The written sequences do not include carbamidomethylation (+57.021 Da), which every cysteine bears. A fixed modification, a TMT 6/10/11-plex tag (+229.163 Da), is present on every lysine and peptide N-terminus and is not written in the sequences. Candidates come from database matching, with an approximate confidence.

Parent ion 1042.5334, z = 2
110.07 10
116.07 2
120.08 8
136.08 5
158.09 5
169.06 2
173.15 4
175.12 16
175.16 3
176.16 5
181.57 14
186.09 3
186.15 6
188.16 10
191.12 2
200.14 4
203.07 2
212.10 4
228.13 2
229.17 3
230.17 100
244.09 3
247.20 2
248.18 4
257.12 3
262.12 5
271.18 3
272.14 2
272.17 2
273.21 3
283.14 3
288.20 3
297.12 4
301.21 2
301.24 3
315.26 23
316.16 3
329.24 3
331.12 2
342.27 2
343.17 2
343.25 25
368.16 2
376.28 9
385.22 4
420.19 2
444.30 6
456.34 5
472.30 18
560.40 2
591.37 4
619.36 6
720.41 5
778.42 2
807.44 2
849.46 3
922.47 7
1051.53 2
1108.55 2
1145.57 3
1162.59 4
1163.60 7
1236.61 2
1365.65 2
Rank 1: IEFTSDQGQAASAFNIR - 99%
Modified residues: only the fixed ones
Monoisotopic mass: 2083.0537 Da
Matched intensity: 62%
Protein match: Seizure 6-like protein (Sez6l, Q6P1D5)
Taxon: Mus musculus
Neutral mass: 2083.052 Da
Residues whose order the peaks leave open: Q7-Q9, A11-N15
Interpreted peaks:
110.07 10 n/a
116.07 2 n/a
120.08 8 F immonium
136.08 5 n/a
158.09 5 y1-NH3+
169.06 2 n/a
173.15 4 n/a
175.12 16 y1+
175.16 3 n/a
176.16 5 n/a
181.57 14 n/a
186.09 3 n/a
186.15 6 n/a
188.16 10 n/a
191.12 2 n/a
200.14 4 n/a
203.07 2 n/a
212.10 4 n/a
228.13 2 n/a
229.17 3 n/a
230.17 100 whole tag
244.09 3 n/a
247.20 2 n/a
248.18 4 n/a
257.12 3 internal-GQA
262.12 5 n/a
271.18 3 y2-NH3+
272.14 2 n/a
272.17 2 n/a
273.21 3 n/a
283.14 3 n/a
288.20 3 y2+
297.12 4 n/a
301.21 2 n/a
301.24 3 n/a
315.26 23 a1+
316.16 3 n/a
329.24 3 n/a
331.12 2 internal-SDQ
342.27 2 n/a
343.17 2 n/a
343.25 25 b1+
368.16 2 n/a
376.28 9 n/a
385.22 4 y3-NH3+
420.19 2 internal-SAFN
444.30 6 a2+
456.34 5 n/a
472.30 18 b2+
560.40 2 n/a
591.37 4 a3+
619.36 6 b3+
720.41 5 b4+
778.42 2 y7+
807.44 2 b5+
849.46 3 y8+
922.47 7 b6+
1051.53 2 n/a
1108.55 2 n/a
1145.57 3 y11-NH3+
1162.59 4 y11+
1163.60 7 n/a
1236.61 2 n/a
1365.65 2 n/a

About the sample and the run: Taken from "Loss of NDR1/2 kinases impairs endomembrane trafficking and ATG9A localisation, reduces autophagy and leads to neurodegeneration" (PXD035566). Material from Mus musculus was analysed. The proteins had been digested by trypsin. Instrument: Orbitrap Eclipse, HCD.